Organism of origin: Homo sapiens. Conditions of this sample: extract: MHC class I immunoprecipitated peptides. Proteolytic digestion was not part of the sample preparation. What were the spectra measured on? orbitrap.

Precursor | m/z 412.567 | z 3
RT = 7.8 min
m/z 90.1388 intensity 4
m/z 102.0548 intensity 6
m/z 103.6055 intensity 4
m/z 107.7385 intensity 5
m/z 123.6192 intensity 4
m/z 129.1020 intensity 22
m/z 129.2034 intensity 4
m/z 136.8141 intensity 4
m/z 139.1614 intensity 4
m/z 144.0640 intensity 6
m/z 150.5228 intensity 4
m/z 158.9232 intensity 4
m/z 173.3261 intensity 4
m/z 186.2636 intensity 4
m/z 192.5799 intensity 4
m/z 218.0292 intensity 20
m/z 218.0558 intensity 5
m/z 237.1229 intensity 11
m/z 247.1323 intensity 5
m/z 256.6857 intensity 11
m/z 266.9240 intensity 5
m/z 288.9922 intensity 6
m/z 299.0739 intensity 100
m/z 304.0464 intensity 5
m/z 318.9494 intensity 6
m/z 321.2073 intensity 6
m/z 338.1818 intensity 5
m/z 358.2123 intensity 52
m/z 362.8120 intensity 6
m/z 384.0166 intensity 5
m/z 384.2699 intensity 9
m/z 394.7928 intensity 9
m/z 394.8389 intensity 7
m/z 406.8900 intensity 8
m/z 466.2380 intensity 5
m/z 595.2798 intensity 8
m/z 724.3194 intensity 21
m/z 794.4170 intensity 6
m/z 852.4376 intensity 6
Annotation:
  724.3194 y5
  256.6857 b4^2
  384.2699 b3
  595.2798 y4
  406.8900 p-NH3^3
  321.2073 b5^2
  102.0548 imm E
  338.1818 y2
  466.2380 y3
Peptide call: RVKKEEQRY (99%)
Bond coverage: 5 of 8
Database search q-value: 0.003
Organism: Homo sapiens
Measured neutral mass: 1234.679 Da
Order taken from the database: R1-K3, R8-Y9